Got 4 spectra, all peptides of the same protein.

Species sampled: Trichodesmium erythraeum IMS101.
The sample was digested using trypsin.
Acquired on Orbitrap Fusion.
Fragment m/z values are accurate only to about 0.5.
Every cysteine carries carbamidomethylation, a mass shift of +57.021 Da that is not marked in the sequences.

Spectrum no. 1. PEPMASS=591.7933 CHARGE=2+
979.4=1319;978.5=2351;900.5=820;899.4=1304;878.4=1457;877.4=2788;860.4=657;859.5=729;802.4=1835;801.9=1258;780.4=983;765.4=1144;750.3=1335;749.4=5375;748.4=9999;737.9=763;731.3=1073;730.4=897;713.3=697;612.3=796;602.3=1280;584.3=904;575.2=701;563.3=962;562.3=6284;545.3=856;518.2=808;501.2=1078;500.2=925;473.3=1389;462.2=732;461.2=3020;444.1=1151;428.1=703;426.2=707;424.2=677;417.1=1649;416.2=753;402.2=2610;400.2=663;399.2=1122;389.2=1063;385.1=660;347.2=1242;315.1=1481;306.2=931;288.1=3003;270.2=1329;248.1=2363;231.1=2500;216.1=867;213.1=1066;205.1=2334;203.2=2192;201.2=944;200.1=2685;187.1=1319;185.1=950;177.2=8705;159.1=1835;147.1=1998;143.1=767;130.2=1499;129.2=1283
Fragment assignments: y1 147.1, y2 248.1, y3 347.2, y4 461.2, y5 562.3, y6 748.4, y7 877.4, y8 978.5, b2 205.1, b3 306.2, y1-H2O 129.2, y2-NH3 231.1, y5-NH3 545.3, y6-H2O 730.4, y6-NH3 731.3, y7-H2O 859.5, b2-H2O 187.1, b3-H2O 288.1, b4-H2O 417.1, a2 177.2, imm(W) 159.1, y4 13C 462.2, y5 13C 563.3, y6 13C 749.4, y7 13C 878.4, y8 13C 979.4
Shortlist:
  GFTEWTNVTK - 0.99

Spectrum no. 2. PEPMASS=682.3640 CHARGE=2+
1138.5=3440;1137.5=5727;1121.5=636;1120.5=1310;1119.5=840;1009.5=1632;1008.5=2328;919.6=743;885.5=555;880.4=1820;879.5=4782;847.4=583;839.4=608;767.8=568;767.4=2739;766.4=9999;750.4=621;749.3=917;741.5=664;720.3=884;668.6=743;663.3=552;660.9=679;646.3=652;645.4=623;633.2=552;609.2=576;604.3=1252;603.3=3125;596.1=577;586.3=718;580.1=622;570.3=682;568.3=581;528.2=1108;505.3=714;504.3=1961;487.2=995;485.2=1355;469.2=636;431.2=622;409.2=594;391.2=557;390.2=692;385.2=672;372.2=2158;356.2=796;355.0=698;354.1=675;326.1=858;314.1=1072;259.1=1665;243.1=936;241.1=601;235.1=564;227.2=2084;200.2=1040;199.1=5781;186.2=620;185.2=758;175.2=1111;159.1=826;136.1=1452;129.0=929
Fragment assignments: y1 175.2, y3 390.2, y4 504.3, y5 603.3, y6 766.4, y7 879.5, y8 1008.5, y9 1137.5, b2 227.2, b3 356.2, b4 485.2, y3-H2O 372.2, y4-NH3 487.2, y5-NH3 586.3, y6-NH3 749.3, y9-H2O 1119.5, y9-NH3 1120.5, a2 199.1, imm(Y) 136.1, y4 13C 505.3, y5 13C 604.3, y6 13C 767.4, y7 13C 880.4, y8 13C 1009.5, y9-NH3 13C 1121.5, y9 13C 1138.5
Shortlist:
  LIEEIYVNTNR - 0.99

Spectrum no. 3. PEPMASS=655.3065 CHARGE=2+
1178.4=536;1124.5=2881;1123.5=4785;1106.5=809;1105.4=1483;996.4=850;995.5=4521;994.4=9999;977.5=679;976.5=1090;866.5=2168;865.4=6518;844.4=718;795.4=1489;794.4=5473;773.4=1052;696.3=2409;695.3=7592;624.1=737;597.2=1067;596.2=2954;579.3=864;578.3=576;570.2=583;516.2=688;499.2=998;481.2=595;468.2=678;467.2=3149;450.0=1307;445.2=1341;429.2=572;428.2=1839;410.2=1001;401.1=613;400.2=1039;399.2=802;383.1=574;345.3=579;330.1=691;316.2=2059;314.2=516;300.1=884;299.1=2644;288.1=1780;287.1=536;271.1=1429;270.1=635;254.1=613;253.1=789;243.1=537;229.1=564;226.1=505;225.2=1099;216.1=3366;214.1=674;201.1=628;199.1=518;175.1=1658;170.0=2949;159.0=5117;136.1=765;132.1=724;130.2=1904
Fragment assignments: y1 175.1, y3 467.2, y4 596.2, y5 695.3, y6 794.4, y7 865.4, y8 994.4, y9 1123.5, b2 316.2, b3 445.2, b4 516.2, y2-NH3 287.1, y4-H2O 578.3, y4-NH3 579.3, y8-H2O 976.5, y9-H2O 1105.4, b2-NH3 299.1, b4-NH3 499.2, a2 288.1, imm(Y) 136.1, y3 13C 468.2, y6 13C 795.4, y7 13C 866.5, y8 13C 995.5, y9 13C 1124.5
Shortlist:
  WEEAVVEYER - 0.99

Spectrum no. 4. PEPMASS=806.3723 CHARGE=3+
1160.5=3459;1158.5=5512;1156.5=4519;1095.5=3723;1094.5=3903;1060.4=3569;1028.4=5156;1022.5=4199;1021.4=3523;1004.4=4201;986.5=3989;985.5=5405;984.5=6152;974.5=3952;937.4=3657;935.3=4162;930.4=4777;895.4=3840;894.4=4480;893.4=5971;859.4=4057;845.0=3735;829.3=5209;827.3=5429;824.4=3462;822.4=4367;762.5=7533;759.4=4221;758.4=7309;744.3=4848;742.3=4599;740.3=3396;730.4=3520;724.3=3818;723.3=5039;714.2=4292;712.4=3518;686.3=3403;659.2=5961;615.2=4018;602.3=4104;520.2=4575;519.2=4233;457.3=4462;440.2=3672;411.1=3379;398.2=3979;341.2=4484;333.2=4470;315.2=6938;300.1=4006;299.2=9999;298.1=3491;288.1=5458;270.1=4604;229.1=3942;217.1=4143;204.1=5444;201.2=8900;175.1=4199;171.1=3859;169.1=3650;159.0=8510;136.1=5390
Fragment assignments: y2 204.1, y3 333.2, y4 519.2, y6 723.3, y7 822.4, y8 893.4, y9 1021.4, y10 1158.5, y15++ 859.4, b2 171.1, b3 299.2, imm(W) 159.0
Shortlist:
  LGQWSEAVDCIHQAVGM(ox)WEGK - 0.99

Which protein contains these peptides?
Tetratricopeptide TPR_2 (Tery_3239, Q10ZH0).

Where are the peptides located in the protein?
LGQWSEAVDCIHQAVGMWEGK (117-137), WEEAVVEYER (232-241), GFTEWTNVTK (428-437), LIEEIYVNTNR (858-868).

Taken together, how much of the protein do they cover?
5%, that is 52 of 955 residues.